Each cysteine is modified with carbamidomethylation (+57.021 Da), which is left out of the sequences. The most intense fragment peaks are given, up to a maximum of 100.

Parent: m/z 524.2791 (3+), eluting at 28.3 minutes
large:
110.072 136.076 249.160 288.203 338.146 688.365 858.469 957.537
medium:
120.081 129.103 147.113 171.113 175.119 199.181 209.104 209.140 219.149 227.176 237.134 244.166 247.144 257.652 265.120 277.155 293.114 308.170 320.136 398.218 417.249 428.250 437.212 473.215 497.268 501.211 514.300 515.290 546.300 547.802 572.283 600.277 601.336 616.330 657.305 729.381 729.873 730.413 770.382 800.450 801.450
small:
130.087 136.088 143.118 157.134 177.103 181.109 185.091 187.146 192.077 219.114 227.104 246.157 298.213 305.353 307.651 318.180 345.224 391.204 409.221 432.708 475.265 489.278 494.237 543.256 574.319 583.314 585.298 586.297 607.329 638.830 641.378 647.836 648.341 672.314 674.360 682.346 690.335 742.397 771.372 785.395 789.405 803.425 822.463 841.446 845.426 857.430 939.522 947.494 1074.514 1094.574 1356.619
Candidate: IYEAHVGISSPELR [secure, 99%]
Elemental formula: C70H111N19O22; Precursor mass error: +0.2 ppm; Matched intensity: 66%; Backbone bonds with an ion: 13 of 13; From protein: 1,4-alpha-glucan-branching enzyme (BJF96_g6249, A0A2J8DY59); Precursor neutral mass: 1569.815 Da; Order not fixed by the main ion series: none
Peak identities: 175.119 is y1+, 288.203 is y2+, 417.249 is y3+, 514.300 is y4+, 257.652 is y4++, 601.336 is y5+, 688.365 is y6+, 801.450 is y7+, 858.469 is y8+, 957.537 is y9+, 547.802 is y10++, 583.314 is y11++, 647.836 is y12++, 729.381 is y13++, 277.155 is b2+, 307.651 is b5++, 770.382 is b7+, 497.268 is y4-NH3+, 841.446 is y8-NH3+, 939.522 is y9-H2O+, 574.319 is y11-H2O++, 638.830 is y12-H2O++, 249.160 is a2+, 143.118 is int GI-CO, 171.113 is int GI, 181.109 is int AH-CO, 185.091 is int SP, 209.104 is int AH, 209.140 is int HV-CO, 227.104 is int PE, 237.134 is int HV, 265.120 is int YE-CO, 293.114 is int YE, 308.170 is int AHV, 320.136 is int EAH-H2O, 338.146 is int EAH, 437.212 is int EAHV, 501.211 is int YEAH, 110.072 is imm. H, 136.076 is imm. Y, 648.341 is y12++ iso1

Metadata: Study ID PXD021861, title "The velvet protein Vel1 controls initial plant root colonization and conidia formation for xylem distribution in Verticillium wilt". The sample was sourced from Verticillium dahliae JR2. The sample: strain: JR2; material: vegetative mycelium; medium: potato dextrose medium; time: 72 h growth; extract: GFP-Trap affinity pull-down eluate. Enzyme: trypsin. MS instrument: Q Exactive HF | fragmentation: HCD.